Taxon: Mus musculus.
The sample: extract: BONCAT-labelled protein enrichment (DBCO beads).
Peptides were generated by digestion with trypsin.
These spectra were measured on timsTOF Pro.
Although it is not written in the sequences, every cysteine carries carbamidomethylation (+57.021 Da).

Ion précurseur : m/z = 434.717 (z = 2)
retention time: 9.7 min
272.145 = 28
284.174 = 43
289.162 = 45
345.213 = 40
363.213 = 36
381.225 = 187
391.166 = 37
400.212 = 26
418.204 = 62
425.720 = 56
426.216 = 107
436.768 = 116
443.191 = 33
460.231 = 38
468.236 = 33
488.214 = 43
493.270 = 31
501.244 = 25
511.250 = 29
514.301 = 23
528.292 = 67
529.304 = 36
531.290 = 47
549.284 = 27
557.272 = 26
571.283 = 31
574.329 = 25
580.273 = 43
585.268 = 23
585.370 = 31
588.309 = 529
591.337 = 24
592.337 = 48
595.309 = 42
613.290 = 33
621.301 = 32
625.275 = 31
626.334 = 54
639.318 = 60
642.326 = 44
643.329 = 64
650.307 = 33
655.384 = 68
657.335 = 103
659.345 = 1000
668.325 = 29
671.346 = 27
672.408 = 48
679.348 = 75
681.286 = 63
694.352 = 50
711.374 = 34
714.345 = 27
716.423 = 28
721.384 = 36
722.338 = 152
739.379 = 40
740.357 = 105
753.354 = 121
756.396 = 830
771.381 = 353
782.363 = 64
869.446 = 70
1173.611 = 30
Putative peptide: PNEFPHK
Confidence: near certain
Alternative assignments: none
Modified residues: none
Formula: C40H57N11O11
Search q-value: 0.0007
Protein match: Sorting nexin-27 (Snx27, Q3UHD6)
Protein positions: 332-338
Neutral mass: 867.419 Da
Termini: one end was not made by the enzyme
Order taken from the database: H6-K7
Ions assigned: 284.174 = y2, 381.225 = y3, 528.292 = y4, 657.335 = y5, 771.381 = y6, 488.214 = b4, 585.268 = b5, 363.213 = y3-H2O, 639.318 = y5-H2O, 557.272 = a5, 425.720 = p-H2O++